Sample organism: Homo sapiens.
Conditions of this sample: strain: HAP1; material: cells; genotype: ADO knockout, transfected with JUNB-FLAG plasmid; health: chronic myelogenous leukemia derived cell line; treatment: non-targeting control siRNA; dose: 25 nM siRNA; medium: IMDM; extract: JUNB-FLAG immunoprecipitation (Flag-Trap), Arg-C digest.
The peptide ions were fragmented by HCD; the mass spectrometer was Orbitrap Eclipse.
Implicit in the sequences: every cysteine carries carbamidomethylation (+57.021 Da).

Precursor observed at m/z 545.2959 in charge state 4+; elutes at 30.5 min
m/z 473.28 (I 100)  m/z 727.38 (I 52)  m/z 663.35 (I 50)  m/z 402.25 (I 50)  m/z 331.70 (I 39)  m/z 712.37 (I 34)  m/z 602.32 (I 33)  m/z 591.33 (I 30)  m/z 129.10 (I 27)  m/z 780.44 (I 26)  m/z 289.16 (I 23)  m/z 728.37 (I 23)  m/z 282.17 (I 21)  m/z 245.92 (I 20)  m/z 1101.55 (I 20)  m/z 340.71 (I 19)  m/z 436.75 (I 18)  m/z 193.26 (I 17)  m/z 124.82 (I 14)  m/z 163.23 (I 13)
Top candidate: EHKTLVQQLKEQNEALNR (90%)
PTMs: none
Chemical formula: C92H156N30O31
Calculated monoisotopic mass: 2177.1553 Da
Precursor mass error: -0.4 ppm
Protein match: FYVE and coiled-coil domain-containing protein 1 (FYCO1, Q9BQS8)
Residues: 822-839
Neutral mass: 2177.154 Da
Residues whose order the peaks leave open: E1-N13, N17-R18
Fragment annotation:
m/z 473.28 (I 100)(y4)  m/z 727.38 (I 52)(y12-NH3++)  m/z 663.35 (I 50)(none)  m/z 402.25 (I 50)(y3)  m/z 331.70 (I 39)(none)  m/z 712.37 (I 34)(none)  m/z 602.32 (I 33)(y5)  m/z 591.33 (I 30)(b5-H2O)  m/z 129.10 (I 27)(none)  m/z 780.44 (I 26)(none)  m/z 289.16 (I 23)(y2)  m/z 728.37 (I 23)(none)  m/z 282.17 (I 21)(none)  m/z 245.92 (I 20)(none)  m/z 1101.55 (I 20)(none)  m/z 340.71 (I 19)(none)  m/z 436.75 (I 18)(none)  m/z 193.26 (I 17)(none)  m/z 124.82 (I 14)(none)  m/z 163.23 (I 13)(none)